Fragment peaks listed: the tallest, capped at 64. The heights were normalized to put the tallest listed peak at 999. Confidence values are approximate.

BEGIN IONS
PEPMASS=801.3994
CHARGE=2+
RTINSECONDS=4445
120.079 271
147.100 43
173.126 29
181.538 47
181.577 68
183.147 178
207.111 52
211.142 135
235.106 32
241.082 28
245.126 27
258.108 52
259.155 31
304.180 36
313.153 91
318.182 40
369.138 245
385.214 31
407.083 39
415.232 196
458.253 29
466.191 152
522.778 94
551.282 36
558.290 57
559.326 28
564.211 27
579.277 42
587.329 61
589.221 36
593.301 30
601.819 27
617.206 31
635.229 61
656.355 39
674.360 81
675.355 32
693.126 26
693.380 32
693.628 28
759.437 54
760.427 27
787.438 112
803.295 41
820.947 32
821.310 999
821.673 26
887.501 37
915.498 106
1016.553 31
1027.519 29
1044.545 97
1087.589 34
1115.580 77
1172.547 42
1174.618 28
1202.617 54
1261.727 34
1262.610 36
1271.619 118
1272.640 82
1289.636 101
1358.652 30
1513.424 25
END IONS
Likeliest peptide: RFPSVSLQEASSFF (near certain)
PTMs: none
Chemical formula: C74H108N18O22
Mass error: -2.7 ppm
Intensity explained: 36%
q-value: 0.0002
From protein: Proline-rich protein 4 (PRR4, Q16378)
Location: 106-119
Organism: Homo sapiens
Measured neutral mass: 1600.784 Da
Assigned peaks: y2 (313.153), b2 (304.180), b5 (587.329), b6 (674.360), b7 (787.438), b8 (915.498), b8++ (458.253), b9 (1044.545), b9++ (522.778), b10 (1115.580), b10++ (558.290), b11 (1202.617), b11++ (601.819), b12 (1289.636), b6-H2O (656.355), b7-H2O++ (385.214), b9-NH3 (1027.519), b11-NH3++ (593.301), b12-H2O (1271.619), b12-NH3 (1272.640), a8 (887.501), a9 (1016.553), a10 (1087.589), a11 (1174.618), imm. F (120.079)

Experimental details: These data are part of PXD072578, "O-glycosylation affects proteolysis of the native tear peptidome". Species of origin: Homo sapiens. Sample details: material: tear fluid; extract: endogenous peptides (10 kDa filtrate). No protease was used to prepare these peptides. Recorded with HCD fragmentation (instrument: Orbitrap Eclipse).